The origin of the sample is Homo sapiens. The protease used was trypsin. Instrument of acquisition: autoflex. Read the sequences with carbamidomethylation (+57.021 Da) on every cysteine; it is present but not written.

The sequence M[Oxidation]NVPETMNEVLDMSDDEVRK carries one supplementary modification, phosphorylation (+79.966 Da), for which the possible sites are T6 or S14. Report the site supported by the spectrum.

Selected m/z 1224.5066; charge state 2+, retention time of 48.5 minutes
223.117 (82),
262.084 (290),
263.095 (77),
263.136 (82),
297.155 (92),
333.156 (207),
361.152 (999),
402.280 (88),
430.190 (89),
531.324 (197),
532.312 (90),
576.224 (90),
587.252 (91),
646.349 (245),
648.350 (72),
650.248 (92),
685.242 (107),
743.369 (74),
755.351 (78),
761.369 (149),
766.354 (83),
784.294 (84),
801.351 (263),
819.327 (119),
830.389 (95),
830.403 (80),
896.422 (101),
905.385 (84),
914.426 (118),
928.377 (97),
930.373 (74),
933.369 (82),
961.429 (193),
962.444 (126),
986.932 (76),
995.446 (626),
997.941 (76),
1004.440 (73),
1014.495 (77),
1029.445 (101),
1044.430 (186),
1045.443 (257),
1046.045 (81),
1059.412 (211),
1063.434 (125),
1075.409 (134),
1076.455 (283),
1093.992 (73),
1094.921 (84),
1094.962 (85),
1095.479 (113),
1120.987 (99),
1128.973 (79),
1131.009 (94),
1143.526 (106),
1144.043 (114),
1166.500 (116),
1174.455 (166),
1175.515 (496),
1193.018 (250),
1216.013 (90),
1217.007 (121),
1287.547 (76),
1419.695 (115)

b7 at 819.327, y8 at 1059.412 and y9 at 1174.455: consistent with S14, not with T6. S14 bears the modification, and the peptide is M[Oxidation]NVPETMNEVLDMS[Phospho]DDEVRK.

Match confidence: 99%
Assignments:
262.084 → b2
297.155 → b3-CH4SO
333.156 → a3
361.152 → b3
402.280 → y3
531.324 → y4
587.252 → b5
646.349 → y5
743.369 → y6-H2O
761.369 → y6
766.354 → y13-H3PO4^2
819.327 → b7
830.403 → y7-H3PO4
905.385 → a8
928.377 → y7
933.369 → b8
961.429 → y8-H3PO4
995.446 → y17-H3PO4^2
1044.430 → y17^2
1059.412 → y8
1076.455 → y9-H3PO4
1093.992 → y18^2
1174.455 → y9
1175.515 → prec-H3PO4^2
1216.013 → prec-NH3^2
1287.547 → y10